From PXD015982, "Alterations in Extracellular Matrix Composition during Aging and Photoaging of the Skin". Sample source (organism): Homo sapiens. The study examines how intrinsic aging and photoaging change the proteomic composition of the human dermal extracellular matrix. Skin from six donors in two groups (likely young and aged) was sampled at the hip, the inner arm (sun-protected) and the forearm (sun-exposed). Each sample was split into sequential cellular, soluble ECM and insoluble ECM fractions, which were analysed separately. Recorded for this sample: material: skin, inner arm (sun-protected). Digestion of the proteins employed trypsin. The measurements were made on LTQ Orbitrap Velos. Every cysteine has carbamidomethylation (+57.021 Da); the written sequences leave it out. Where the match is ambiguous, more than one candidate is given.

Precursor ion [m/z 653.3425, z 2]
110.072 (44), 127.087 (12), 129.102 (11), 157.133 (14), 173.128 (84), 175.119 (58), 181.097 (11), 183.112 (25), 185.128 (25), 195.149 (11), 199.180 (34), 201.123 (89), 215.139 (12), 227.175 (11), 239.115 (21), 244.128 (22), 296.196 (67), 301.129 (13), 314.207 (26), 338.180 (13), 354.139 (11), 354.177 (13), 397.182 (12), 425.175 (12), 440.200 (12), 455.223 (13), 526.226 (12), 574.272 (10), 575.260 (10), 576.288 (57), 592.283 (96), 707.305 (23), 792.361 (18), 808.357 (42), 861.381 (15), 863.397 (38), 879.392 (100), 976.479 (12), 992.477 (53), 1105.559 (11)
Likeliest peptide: LSIIATDH(ox)TYR 45%
Neutral mass: 1304.670 Da
Fragment assignments: y1 (175.12), y2 (338.18), y4 (592.28), y5 (707.31), y6 (808.36), y7 (879.39), y7²⁺ (440.20), y8 (992.48), y9 (1105.56), b2 (201.12), b3 (314.21), y4-H2O (574.27), y4-NH3 (575.26), y7-H2O (861.38), b2-H2O (183.11), b3-H2O (296.20), a2 (173.13), internal IA-CO (157.13), internal IA (185.13), internal II-CO (199.18), internal II (227.18), immonium H (110.07)